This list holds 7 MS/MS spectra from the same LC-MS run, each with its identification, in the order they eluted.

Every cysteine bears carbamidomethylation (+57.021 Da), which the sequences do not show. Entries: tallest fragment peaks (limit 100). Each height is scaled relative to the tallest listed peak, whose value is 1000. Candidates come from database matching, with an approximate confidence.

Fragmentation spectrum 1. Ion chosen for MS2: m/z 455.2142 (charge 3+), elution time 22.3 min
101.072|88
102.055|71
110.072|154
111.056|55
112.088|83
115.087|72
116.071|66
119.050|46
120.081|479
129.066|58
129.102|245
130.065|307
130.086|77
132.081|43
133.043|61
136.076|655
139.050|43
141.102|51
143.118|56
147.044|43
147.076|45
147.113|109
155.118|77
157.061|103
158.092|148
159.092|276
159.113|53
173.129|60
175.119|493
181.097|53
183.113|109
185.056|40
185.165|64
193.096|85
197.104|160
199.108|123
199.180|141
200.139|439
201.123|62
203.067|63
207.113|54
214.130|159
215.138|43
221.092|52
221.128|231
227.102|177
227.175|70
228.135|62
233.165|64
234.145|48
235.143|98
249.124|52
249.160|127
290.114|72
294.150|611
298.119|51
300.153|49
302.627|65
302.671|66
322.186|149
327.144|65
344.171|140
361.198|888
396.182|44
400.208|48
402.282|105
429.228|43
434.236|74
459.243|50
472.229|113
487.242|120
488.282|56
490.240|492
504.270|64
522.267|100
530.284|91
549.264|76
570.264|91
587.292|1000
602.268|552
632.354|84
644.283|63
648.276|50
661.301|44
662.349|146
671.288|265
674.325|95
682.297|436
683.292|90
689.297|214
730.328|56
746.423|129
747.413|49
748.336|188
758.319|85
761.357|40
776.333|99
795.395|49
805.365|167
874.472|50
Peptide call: GRWSDSSPEWR at M+1
P(correct): 99%
Annotated peaks:
102.055: Imm-E
112.088: Imm-R-17
158.092: y1-17
159.092: Imm-W
175.119: y1
185.056: SD-18 internal
197.104: b2-17
199.108: PE-28 internal
203.067: SD internal
214.130: b2
227.102: PE internal
294.150: y4^2
344.171: y2-17
361.198: y2
400.208: b3
459.243: a4
472.229: y3-18
487.242: b4
490.240: y3
570.264: y4-17
587.292: y4
602.268: b5
661.301: a6
671.288: b6-18
674.325: y5
689.297: b6
748.336: a7
758.319: b7-18
761.357: y6
776.333: b7

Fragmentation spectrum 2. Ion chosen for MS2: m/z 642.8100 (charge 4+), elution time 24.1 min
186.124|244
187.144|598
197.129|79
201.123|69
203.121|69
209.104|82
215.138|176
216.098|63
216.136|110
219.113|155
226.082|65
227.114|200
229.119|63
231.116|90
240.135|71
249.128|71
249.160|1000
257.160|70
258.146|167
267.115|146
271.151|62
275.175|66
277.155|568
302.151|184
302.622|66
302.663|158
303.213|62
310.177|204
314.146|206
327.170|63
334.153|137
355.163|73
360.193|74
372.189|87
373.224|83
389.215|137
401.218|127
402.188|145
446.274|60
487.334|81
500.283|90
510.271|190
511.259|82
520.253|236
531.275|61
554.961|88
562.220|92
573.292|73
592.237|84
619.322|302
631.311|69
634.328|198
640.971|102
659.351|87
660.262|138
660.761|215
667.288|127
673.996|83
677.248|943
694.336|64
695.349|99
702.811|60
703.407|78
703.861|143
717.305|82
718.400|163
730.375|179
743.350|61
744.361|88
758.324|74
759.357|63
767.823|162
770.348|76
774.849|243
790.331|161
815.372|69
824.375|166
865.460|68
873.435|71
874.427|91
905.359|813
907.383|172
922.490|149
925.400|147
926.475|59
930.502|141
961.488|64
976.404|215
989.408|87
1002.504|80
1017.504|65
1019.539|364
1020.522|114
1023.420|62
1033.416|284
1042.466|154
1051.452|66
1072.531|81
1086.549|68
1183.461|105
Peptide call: RNMCDIDAGKGDSKPGFVVMNQK at M+1
P(correct): 99%
Annotated peaks:
257.160: y2-18
258.146: y2-17
271.151: b2
275.175: y2
302.151: PGF internal
372.189: y3-17
389.215: y3
401.218: PGFV internal
402.188: b3
500.283: PGFVV internal
510.271: y9^2
520.253: y4
531.275: y15^3
554.961: y16^3
562.220: b4
619.322: y5
667.288: b12^2
677.248: b5
695.349: y13-17^2
703.861: y13^2
718.400: y6
774.849: b14^2
790.331: b6
865.460: y7
905.359: b7
922.490: y8
976.404: b8
1002.504: y9-17
1019.539: y9
1033.416: b9

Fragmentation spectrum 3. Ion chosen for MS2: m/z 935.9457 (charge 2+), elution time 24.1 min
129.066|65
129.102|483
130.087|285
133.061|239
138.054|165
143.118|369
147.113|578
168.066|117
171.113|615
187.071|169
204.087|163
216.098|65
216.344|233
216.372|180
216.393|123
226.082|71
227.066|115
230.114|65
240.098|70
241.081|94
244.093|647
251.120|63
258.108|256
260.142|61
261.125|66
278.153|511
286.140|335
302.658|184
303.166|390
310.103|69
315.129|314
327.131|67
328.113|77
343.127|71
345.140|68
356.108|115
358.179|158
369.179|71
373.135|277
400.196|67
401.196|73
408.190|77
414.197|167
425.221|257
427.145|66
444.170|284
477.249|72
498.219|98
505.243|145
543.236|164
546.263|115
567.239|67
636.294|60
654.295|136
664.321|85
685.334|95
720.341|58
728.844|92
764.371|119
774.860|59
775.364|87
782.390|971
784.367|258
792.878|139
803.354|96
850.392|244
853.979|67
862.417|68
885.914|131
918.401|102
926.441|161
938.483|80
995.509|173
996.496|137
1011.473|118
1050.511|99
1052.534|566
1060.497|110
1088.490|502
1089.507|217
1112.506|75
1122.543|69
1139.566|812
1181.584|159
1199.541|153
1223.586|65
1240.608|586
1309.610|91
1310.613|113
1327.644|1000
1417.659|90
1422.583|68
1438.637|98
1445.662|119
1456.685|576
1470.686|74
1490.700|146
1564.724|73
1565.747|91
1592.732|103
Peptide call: VADQESTSGGRPPYFMK at M+1
P(correct): 99%
Annotated peaks:
129.102: y1-18
130.087: y1-17
143.118: a2
147.113: y1
171.113: b2
187.071: AD internal
216.098: DQ-28 internal
230.114: QE-28 internal
240.098: QE-18 internal
244.093: DQ internal
258.108: QE internal
260.142: y2-18
261.125: y2-17
278.153: y2
286.140: b3
315.129: ADQ internal
327.131: QES-18 internal
345.140: QES internal
373.135: DQE internal
408.190: y3-17
414.197: b4
425.221: y3
444.170: ADQE internal
505.243: PPYF internal
543.236: b5
664.321: y12^2
685.334: y5
720.341: y13-17^2
728.844: y13^2
782.390: y6
784.367: y14-17^2
792.878: y14^2
850.392: y15^2
885.914: y16^2
926.441: parent-18^2
938.483: y7
995.509: y8
1052.534: y9
1060.497: a11
1088.490: b11
1122.543: y10-17
1139.566: y10
1223.586: y11-17
1240.608: y11
1310.613: y12-17
1327.644: y12
1417.659: a14
1445.662: b14
1456.685: y13
1592.732: b15

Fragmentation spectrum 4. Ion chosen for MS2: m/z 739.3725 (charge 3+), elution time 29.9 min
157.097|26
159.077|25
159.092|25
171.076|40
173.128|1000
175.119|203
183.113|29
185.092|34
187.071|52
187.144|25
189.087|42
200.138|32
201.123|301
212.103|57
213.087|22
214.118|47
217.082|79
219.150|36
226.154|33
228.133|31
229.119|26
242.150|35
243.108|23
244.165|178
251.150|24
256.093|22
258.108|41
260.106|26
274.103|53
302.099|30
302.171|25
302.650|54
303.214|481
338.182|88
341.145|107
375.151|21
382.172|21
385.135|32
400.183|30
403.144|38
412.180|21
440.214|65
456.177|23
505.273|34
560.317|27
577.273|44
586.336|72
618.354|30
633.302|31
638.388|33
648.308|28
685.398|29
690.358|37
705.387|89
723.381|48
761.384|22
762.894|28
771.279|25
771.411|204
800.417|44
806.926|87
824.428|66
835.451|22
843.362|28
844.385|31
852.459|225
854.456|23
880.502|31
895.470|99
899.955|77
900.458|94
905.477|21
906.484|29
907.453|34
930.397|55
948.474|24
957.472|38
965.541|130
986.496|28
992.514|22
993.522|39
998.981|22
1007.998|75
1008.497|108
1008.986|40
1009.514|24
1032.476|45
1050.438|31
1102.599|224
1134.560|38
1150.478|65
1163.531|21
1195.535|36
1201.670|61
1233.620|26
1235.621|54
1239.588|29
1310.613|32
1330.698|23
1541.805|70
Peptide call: TVTDGEAPNEVHIFSLSDKR at M+1
P(correct): 99%
Annotated peaks:
159.077: GE-28 internal
173.128: a2
175.119: y1
183.113: b2-18
187.071: GE internal
189.087: TD-28 internal
201.123: b2
212.103: PN internal
217.082: TD internal
229.119: EV internal
251.150: HI internal
256.093: TDG-18 internal
258.108: GEA internal
274.103: TDG internal
302.099: DGE internal
302.171: b3
303.214: y2
341.145: PNE internal
403.144: TDGE internal
412.180: EAPN internal
440.214: PNEV internal
505.273: y4
577.273: PNEVH internal
618.354: y5
690.358: PNEVHI internal
705.387: y6
762.894: y13-17^2
771.411: y13^2
806.926: y14^2
852.459: y7
899.955: y16^2
900.458: y16^2+i
948.474: y17-18^2
957.472: y17^2
965.541: y8
998.981: y18-18^2
1007.998: y18^2
1008.497: y18^2+i
1102.599: y9
1201.670: y10
1541.805: y13

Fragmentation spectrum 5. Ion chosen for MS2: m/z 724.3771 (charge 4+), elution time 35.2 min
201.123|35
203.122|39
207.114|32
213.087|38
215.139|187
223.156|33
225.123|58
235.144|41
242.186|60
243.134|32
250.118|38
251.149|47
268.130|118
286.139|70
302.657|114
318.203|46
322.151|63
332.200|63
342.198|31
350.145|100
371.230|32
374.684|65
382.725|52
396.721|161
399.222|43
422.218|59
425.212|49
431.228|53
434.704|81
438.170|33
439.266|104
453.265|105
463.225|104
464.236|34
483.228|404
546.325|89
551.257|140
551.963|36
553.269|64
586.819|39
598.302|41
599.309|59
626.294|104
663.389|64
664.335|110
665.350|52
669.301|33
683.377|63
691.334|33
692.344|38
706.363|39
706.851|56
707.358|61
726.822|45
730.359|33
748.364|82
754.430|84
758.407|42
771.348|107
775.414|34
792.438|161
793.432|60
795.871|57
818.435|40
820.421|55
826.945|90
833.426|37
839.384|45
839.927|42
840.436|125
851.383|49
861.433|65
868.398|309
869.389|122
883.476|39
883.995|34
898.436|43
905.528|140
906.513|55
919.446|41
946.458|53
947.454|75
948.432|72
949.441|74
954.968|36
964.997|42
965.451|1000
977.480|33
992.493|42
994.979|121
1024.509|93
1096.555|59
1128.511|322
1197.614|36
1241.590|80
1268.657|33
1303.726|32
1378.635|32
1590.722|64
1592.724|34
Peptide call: LKLNGHELPSTLPDHLYPPSMQSYR at M+1
P(correct): 90%
Annotated peaks:
213.087: PD internal
215.139: TL internal
223.156: HL-28 internal
225.123: EL-18 internal
242.186: b2
243.134: EL internal
251.149: HL internal
268.130: y4-18^2
286.139: PST internal
332.200: b6^2
350.145: PDH internal
396.721: b7^2
399.222: LPST internal
425.212: y3
434.704: y7^2
438.170: NGHE internal
453.265: b8^2
483.228: y8^2
553.269: y4
586.819: b11-18^2
626.294: PDHLY internal
663.389: b6
758.407: b14^2
771.348: y6
775.414: b7-17
792.438: b7
795.871: y13^2
818.435: b15-17^2
826.945: b15^2
851.383: y7-17
868.398: y7
883.476: b16^2
905.528: b8
946.458: y16^2
947.454: y8-18
948.432: y8-17
949.441: y8-17+i
964.997: b17^2
965.451: y8
994.979: y17^2
1128.511: y9
1241.590: y10
1303.726: b12
1378.635: y11
1590.722: y13

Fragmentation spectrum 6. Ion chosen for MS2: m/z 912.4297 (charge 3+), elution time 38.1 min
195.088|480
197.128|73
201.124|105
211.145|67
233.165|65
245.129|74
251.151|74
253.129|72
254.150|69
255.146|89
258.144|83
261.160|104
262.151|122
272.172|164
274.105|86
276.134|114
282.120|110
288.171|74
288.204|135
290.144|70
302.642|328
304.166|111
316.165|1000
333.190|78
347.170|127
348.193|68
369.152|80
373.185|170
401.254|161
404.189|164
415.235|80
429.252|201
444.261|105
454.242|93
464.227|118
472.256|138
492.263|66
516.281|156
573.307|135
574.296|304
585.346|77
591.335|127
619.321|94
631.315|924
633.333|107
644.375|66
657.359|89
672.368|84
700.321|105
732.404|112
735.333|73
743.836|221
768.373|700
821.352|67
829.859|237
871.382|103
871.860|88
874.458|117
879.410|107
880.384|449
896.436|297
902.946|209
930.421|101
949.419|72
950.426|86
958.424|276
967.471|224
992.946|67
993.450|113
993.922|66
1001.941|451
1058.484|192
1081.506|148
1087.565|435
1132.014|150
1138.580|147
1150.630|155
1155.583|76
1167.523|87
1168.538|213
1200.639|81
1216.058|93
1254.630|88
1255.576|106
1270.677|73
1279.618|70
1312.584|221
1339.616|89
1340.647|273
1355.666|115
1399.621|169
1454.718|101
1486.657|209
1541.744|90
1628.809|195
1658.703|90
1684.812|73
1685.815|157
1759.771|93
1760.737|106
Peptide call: VGFPAFLSGVTGDSSGSSNAQHGGLNDR at M+1
P(correct): 99%
Annotated peaks:
195.088: HG internal
201.124: LS internal
233.165: FL-28 internal
245.129: FP internal
258.144: LSG internal
261.160: FL internal
274.105: TGD internal
290.144: y2
304.166: b3
316.165: y6^2
348.193: FLS internal
373.185: GFPA internal
404.189: y3
429.252: PAFL internal
444.261: a5
454.242: b5-18
472.256: b5
516.281: PAFLS internal
574.296: y5
619.321: b6
631.315: y6
700.321: y14^2
732.404: b7
735.333: y15-17^2
743.836: y15^2
768.373: y7
821.352: y17-17^2
829.859: y17^2
871.382: y18-18^2
871.860: y18-17^2
879.410: y8-17
880.384: y18^2
896.436: y8
949.419: y20-18^2
950.426: y9-17
958.424: y20^2
967.471: y9
992.946: y21-18^2
993.450: y21-18^2+i
1001.941: y21^2
1058.484: y22^2
1081.506: y10
1132.014: y23^2
1167.523: y24^2
1168.538: y11
1216.058: y25^2
1255.576: y12
1312.584: y13
1399.621: y14
1486.657: y15
1658.703: y17
1759.771: y18

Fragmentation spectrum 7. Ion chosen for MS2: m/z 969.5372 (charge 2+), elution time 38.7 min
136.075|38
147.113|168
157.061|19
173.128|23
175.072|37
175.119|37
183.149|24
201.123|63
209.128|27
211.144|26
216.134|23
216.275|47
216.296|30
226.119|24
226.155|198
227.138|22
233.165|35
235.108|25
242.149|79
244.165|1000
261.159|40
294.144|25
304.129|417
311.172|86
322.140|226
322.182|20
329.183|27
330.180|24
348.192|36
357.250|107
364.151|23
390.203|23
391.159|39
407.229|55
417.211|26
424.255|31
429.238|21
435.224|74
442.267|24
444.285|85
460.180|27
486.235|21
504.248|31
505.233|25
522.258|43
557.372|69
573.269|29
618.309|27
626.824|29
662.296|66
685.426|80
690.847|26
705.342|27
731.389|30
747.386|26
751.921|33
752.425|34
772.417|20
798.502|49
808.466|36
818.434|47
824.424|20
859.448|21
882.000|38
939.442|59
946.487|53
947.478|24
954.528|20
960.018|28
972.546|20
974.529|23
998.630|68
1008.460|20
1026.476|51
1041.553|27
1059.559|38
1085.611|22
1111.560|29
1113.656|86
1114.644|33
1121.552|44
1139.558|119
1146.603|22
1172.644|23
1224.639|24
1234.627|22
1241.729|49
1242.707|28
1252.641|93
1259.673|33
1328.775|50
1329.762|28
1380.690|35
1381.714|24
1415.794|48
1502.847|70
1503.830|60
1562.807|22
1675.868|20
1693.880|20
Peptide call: SSFLSSSKDSLIQLSLPK at M+1
P(correct): 99%
Annotated peaks:
147.113: y1
157.061: b2-18
173.128: LS-28 internal
175.072: b2
183.149: LP-28 internal
201.123: LS internal
211.144: LP internal
216.134: SK internal
226.155: y2-18
227.138: y2-17
233.165: FL-28 internal
235.108: SF internal
242.149: IQ internal
244.165: y2
261.159: FL internal
294.144: a3
304.129: b3-18
311.172: QLS-18 internal
322.140: b3
329.183: QLS internal
330.180: SFL-18 internal
348.192: SFL internal
357.250: y3
407.229: a4
417.211: b4-18
429.238: DSLI internal
435.224: b4
442.267: SLIQ internal
444.285: y4
504.248: b5-18
505.233: b10-17^2
522.258: b5
557.372: y5
618.309: b12-17^2
626.824: b12^2
685.426: y6
690.847: b13^2
747.386: b14^2
751.921: y14^2
752.425: y14^2+i
798.502: y7
808.466: y15^2
824.424: b8
882.000: y16^2
939.442: b9
960.018: parent-18^2
998.630: y9
1008.460: b10-18
1026.476: b10
1111.560: a11
1113.656: y10
1121.552: b11-18
1139.558: b11
1224.639: a12
1234.627: b12-18
1241.729: y11
1252.641: b12
1328.775: y12
1380.690: b13
1415.794: y13
1502.847: y14
1562.807: b15-18
1675.868: b16-18
1693.880: b16

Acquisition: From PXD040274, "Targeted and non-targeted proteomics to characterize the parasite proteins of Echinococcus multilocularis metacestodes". The sample material stems from Echinococcus multilocularis. Sample conditions: material: metacestode vesicle tissue; method: nanoLC C18, Q Exactive, data-dependent label-free. The protease used was trypsin. Fragmentation = HCD.